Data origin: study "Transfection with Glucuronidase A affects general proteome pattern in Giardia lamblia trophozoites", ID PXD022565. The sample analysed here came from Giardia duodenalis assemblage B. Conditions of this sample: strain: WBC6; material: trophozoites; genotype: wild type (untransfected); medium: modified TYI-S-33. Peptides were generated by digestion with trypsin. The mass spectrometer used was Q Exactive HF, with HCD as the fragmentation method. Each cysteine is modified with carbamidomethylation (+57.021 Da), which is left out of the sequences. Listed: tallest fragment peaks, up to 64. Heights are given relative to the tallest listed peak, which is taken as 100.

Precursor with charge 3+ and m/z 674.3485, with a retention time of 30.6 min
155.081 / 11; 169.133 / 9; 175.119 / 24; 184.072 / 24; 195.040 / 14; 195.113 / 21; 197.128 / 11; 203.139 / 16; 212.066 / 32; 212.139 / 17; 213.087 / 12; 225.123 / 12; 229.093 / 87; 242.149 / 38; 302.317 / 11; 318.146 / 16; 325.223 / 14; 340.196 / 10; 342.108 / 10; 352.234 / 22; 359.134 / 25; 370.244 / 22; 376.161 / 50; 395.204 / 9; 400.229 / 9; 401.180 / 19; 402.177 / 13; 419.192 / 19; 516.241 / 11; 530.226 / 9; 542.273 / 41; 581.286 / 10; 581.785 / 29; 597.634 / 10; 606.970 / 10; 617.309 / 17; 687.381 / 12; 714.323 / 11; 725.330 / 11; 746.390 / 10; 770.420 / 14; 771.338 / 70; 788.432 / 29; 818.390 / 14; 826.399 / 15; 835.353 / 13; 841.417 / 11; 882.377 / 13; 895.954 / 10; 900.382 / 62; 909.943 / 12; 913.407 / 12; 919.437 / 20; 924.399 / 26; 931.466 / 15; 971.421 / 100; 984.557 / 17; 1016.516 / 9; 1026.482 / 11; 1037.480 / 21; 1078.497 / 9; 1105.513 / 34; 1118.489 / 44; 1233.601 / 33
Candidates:
* KIQPGYTPVIDCHTAHIA | fairly high, 90%
Mods: only the fixed ones | From protein: Elongation factor 1-alpha (QR46_4633, A0A132NMZ1) | Residues: 341-358 | Species: Giardia duodenalis | Residues whose order the peaks leave open: K1-Q3, P4-Y6, P8-V9, D11-A15, I17-A18
What each peak is: y2 203.139 | internal PGY 318.146 | y3 340.196 | b3-18 352.234 | b3 370.244 | internal PGYT 419.192 | internal PGYTP 516.241 | y11(2+) 617.309 | b6 687.381 | b7-18 770.420 | b7 788.432 | y15(2+) 826.399 | b15(2+) 841.417 | b16(2+) 909.943 | y8 924.399 | b9 984.557 | y9 1037.480 | y11 1233.601